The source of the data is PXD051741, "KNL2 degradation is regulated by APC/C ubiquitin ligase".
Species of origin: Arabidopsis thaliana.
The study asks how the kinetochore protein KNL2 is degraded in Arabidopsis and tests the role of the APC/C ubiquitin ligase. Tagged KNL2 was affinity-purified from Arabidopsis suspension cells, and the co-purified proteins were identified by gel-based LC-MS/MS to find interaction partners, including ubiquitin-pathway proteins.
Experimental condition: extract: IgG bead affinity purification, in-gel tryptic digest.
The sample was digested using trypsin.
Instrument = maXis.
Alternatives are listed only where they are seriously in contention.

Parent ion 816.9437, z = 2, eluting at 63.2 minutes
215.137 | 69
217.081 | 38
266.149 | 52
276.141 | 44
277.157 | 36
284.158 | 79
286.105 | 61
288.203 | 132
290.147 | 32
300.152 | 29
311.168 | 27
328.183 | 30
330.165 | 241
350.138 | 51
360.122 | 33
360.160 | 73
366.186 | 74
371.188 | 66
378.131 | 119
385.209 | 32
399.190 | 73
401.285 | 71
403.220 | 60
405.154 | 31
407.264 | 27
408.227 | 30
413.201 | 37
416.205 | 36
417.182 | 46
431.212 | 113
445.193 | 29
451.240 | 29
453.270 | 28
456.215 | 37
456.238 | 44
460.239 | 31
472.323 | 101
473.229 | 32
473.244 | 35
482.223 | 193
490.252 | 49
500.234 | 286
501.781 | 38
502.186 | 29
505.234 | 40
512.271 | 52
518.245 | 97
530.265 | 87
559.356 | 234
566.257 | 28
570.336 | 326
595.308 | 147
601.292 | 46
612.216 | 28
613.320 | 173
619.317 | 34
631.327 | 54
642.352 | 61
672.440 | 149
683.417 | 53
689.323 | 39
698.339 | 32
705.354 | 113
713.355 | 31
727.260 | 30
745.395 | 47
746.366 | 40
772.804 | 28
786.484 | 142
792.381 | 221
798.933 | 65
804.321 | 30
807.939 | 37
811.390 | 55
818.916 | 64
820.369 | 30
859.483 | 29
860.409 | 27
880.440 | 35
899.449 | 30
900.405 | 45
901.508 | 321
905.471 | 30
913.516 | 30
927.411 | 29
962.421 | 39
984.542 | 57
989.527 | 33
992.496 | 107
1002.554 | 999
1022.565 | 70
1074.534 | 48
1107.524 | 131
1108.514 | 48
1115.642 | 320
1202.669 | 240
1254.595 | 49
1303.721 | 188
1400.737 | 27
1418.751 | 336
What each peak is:
ion	m/z
y2 +IR	288.203
y3 +I	401.285
y4 +A	472.323
y5 +S	559.356
y6 +L	672.440
y7 +N	786.484
y8 +D	901.508
y9 +T	1002.554
y9²⁺	501.781
y10 +I	1115.642
y11 +S	1202.669
y12 +T	1303.721
y13 +D	1418.751
b2 +TI	215.137
b3 +D	330.165
b4 +T	431.212
b5 +S	518.245
b6 +I	631.327
b10	1074.534
y9-H2O	984.542
y13-H2O	1400.737
b4-H2O	413.201
b5-H2O	500.234
b6-H2O	613.320
a4	403.220
a5	490.252
parent-H2O²⁺	807.939
int. DT	217.081
Interpretation: TIDTSITDNLSAIIR
Estimated probability: 99%
Could also be: nothing close
Monoisotopic mass: 1631.8730 Da | Precursor mass error: -0.1 ppm | Explained intensity: 54% | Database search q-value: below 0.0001 | Observed mass: 1631.873 Da